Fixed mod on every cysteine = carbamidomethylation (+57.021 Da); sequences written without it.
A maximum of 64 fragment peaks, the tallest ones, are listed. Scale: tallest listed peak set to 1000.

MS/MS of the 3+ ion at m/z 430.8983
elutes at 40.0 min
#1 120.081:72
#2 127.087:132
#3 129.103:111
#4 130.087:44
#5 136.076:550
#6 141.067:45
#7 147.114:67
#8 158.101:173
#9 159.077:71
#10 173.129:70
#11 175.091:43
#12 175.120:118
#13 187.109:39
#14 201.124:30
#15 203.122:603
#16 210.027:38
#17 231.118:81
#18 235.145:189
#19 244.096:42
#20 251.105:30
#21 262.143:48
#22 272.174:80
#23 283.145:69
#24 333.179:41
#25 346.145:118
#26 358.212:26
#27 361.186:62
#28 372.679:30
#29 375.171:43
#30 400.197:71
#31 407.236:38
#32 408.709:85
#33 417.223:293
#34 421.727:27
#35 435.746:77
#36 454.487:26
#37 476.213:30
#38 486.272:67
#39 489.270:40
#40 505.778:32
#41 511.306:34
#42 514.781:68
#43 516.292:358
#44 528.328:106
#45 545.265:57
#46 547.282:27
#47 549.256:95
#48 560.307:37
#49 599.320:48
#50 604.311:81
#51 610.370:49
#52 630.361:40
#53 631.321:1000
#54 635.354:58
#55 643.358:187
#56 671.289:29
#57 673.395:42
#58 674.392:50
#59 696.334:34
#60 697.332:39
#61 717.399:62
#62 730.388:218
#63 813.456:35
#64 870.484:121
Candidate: YVGTGGIDQKPR
Posterior probability: 0.99
Calculated mass: 1289.6728 Da
Mass error: +0.2 ppm
Explained intensity: 25%
Bond coverage: 8 of 11
Order not fixed by the main ion series: Y1-V2, G6-I7, Q9-K10
Marked peaks: 175.120: y1, 272.174: y2, 528.328: y4, 643.358: y5, 813.456: y7, 407.236: y7++, 870.484: y8, 435.746: y8++, 486.272: y9++, 514.781: y10++, 511.306: y4-NH3, 505.778: y10-H2O++, 235.145: a2, 136.076: immonium Y
Apparently also in the isolation window: MVDVGGQR (2+, m/z 431.22): 231.118: b2, 346.145: b3, 417.223: y4, 516.292: y5, 631.321: y6, 730.388: y7

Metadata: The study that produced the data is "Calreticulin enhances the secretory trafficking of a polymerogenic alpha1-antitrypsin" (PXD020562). Sample source (organism): Homo sapiens. The sample: strain: Huh7.5; material: hepatoma cells; treatment: transfected with eYFP-ATZ; extract: GFP-Trap pull-down of eYFP-ATZ. Proteins were cut into peptides with trypsin. MS/MS fragmentation: HCD.